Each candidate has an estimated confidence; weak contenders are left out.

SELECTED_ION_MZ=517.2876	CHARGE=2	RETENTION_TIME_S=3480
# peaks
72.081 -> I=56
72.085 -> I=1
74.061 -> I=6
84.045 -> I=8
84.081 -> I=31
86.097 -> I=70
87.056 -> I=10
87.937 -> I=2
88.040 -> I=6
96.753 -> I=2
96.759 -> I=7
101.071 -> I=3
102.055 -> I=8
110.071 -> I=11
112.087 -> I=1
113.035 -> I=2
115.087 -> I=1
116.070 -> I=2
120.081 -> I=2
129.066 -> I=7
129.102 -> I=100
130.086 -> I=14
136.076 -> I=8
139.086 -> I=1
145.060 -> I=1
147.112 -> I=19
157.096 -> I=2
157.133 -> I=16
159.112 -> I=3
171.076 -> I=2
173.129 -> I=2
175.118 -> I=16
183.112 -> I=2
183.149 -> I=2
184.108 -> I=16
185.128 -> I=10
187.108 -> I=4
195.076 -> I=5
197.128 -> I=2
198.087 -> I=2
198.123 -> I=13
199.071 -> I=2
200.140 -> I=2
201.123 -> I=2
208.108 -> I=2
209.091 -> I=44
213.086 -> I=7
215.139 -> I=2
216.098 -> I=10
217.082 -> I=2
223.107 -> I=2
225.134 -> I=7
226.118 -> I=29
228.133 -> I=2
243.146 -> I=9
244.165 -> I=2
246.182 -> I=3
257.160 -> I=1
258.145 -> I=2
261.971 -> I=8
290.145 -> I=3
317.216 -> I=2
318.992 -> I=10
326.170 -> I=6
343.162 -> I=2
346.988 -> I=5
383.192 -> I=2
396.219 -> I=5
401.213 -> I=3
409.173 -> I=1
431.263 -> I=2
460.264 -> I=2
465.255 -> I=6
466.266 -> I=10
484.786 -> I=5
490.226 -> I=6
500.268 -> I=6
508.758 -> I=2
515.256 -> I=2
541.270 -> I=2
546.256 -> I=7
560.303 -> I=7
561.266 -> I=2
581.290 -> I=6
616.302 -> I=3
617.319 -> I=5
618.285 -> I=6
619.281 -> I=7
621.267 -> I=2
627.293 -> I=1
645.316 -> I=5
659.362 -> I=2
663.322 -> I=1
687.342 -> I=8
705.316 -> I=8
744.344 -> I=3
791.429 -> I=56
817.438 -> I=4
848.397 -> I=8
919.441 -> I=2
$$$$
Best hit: NKPLDGYVK
Conf.: 99%
Also possible: none
Elemental formula: C47H76N12O14
Theoretical neutral mass: 1032.5604 Da
Precursor mass error: +0.2 ppm
Backbone bonds with an ion: 6 of 8
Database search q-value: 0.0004
Protein match: Serine protease K12H4.7 (TRIADDRAFT_63413, B3S9X4)
Observed mass: 1032.561 Da
Interpreted peaks: y1-18 129.102, immonium L/I 86.097, immonium V 72.081, y7 791.429, immonium K-17 84.081, b2-17 226.118, y1 147.112, y1-17 130.086, y4 466.266, a1 87.056, b2 243.146, immonium Y 136.076, b2-18 225.134, int(PLDGY) 546.256, int(PLD) 326.170, immonium D 88.040, y5 581.290, y7^2 396.219, y2 246.182, y8^2 460.264, int(PLDG) 383.192

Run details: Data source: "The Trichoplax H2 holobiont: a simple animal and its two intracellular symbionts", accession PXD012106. Taxonomy: Trichoplax sp. H2. Conditions of this sample: material: whole animals. enzyme=trypsin. The instrument was Q Exactive, and the fragmentation method was HCD.